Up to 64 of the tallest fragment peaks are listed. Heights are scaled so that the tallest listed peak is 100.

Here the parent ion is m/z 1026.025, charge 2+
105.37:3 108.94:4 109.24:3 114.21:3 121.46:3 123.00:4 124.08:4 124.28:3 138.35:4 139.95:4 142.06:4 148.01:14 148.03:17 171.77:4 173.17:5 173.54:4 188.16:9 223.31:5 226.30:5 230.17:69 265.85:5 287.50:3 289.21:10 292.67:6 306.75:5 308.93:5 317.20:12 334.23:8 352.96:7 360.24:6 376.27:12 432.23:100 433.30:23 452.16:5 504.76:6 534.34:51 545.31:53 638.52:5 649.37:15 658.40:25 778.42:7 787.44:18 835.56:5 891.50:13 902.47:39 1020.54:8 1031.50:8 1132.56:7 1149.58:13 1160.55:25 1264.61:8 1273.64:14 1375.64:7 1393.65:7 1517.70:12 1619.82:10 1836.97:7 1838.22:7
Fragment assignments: y1 at 376.27; y2 at 433.30; y3 at 534.34; y4 at 649.37; y5 at 778.42; y6 at 891.50; y7 at 1020.54; y8 at 1149.58; y9 at 1264.61; y10 at 1393.65; y12 at 1619.82; b1 at 317.20; b2 at 432.23; b3 at 545.31; b4 at 658.40; b5 at 787.44; b6 at 902.47; b7 at 1031.50; b8 at 1160.55; b9 at 1273.64; b11 at 1517.70; y8-NH3 at 1132.56; y10-H2O at 1375.64; a1 at 289.21; whole tag at 230.17
Peptide candidates:
1) [TMT6plex]-SDLIEDEELEDTGK[TMT6plex], near certain
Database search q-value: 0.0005 | Source protein: Ubiquitin carboxyl-terminal hydrolase 10 (Usp10, P52479) | Organism: Mus musculus | Order taken from the database: none

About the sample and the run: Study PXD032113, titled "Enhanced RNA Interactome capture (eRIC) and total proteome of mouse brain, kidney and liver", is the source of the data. Species of origin: Mus musculus. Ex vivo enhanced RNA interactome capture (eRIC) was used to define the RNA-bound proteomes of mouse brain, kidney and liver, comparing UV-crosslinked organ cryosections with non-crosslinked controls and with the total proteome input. Sample details: strain: C57BL/6J; genotype: wild type. Proteins were subjected to digestion with trypsin. Acquisition was done on Orbitrap Fusion Lumos.